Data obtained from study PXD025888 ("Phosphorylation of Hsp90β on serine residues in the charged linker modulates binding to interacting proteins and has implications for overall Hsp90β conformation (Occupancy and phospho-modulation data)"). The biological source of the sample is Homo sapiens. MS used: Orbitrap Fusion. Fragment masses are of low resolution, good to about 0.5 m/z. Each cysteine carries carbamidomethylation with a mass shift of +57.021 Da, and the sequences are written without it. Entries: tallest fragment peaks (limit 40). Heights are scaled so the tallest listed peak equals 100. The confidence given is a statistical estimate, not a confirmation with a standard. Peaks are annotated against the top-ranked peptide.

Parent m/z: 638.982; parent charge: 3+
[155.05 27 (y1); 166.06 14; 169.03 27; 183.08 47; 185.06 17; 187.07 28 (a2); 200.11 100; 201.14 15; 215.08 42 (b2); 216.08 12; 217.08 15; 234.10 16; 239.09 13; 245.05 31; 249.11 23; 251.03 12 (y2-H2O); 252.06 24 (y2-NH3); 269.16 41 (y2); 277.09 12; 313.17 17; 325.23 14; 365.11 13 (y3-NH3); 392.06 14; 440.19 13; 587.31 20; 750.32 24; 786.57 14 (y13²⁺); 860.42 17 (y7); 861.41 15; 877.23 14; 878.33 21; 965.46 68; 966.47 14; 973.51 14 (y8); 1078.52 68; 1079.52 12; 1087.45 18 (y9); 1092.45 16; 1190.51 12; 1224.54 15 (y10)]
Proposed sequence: VDEFVTHNLSFDEINK[Label:13C(6)15N(2)] (confidence 0.99)
Mods: a heavy SILAC label on K16 | Molecular formula: C79[13C]6H127N19[15N]2O29 | Explained intensity: 28% | Backbone bonds with an ion: 8 of 15 | Source protein: Alcohol dehydrogenase class-3 (ADH5, P11766) | Protein positions: 342-357 | Measured neutral mass: 1913.924 Da | Order not fixed by the main ion series: V1-D2, F4-T6, S10-I14